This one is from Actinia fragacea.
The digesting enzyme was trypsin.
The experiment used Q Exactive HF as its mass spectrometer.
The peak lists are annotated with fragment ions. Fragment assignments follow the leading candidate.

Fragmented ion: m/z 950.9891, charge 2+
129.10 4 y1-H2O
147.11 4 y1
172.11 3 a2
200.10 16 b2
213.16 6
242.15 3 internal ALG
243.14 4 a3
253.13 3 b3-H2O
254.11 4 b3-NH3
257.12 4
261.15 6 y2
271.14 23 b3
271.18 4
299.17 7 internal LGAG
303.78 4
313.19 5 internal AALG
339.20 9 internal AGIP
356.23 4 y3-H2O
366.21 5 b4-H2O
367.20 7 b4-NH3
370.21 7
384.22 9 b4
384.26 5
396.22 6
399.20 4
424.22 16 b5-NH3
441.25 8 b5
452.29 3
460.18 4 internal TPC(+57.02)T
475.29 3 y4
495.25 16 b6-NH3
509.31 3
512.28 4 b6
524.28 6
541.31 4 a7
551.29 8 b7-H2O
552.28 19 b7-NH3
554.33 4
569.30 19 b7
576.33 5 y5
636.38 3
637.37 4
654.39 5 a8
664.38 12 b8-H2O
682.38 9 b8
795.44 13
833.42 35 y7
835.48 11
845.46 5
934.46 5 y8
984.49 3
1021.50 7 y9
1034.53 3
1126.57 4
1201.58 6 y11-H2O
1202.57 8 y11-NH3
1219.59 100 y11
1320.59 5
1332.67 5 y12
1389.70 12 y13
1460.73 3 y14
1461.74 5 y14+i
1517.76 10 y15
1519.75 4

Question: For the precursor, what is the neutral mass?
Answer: Using (m/z − 1.00728) × 2, the mass is 1899.964 Da.

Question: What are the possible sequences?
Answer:
- QAALGAGIPTSTPC(+57.02)TTINK (strong, 90%)

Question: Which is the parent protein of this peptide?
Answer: acetyl-CoA C-acetyltransferase (LOC116304251, A0A6P8IS66, Actinia tenebrosa), residues 99 to 117.